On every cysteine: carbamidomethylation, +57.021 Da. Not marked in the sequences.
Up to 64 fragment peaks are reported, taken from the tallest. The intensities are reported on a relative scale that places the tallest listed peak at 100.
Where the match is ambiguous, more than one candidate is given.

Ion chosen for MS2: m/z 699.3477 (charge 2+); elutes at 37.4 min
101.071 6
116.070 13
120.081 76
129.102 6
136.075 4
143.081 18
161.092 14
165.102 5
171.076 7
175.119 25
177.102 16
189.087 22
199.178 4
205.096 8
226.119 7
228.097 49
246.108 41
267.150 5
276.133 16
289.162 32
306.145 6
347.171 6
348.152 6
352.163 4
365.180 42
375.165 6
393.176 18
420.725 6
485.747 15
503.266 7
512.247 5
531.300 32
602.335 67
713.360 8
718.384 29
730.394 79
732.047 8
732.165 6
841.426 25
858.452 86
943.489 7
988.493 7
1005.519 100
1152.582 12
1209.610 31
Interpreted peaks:
imm Q 101.071
imm F 120.081
a2 161.092
b2-H2O 171.076
y1 175.119
GF-CO internal 177.102
b2 189.087
GF internal 205.096
b3-H2O 228.097
b3 246.108
FQ internal 276.133
y2 289.162
TGF internal 306.145
GFF internal 352.163
a4 365.180
b4-H2O 375.165
b4 393.176
y7^2 503.266
y3 531.300
y4 602.335
y5 730.394
y6-NH3 841.426
y6 858.452
y7-NH3 988.493
y7 1005.519
y8 1152.582
y9 1209.610
Rank 1: STGFFQQAK(+114.04)NR
Conf.: very high
Modified residues: a diglycine remnant of ubiquitin on K9; Elemental formula: C60H92N20O19; Calculated mass: 1396.6848 Da; Intensity explained: 84%; Bond coverage: 9 of 10; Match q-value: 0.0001; Residues whose order the peaks leave open: S1-T2

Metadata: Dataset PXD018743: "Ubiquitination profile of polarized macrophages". The biological material was derived from Mus musculus. The sample: material: macrophages; treatment: vehicle (PBS); extract: K-ε-GG ubiquitin remnant peptide enrichment. Proteolytic enzyme: trypsin. Tandem mass spectra were obtained on Q Exactive by means of HCD fragmentation.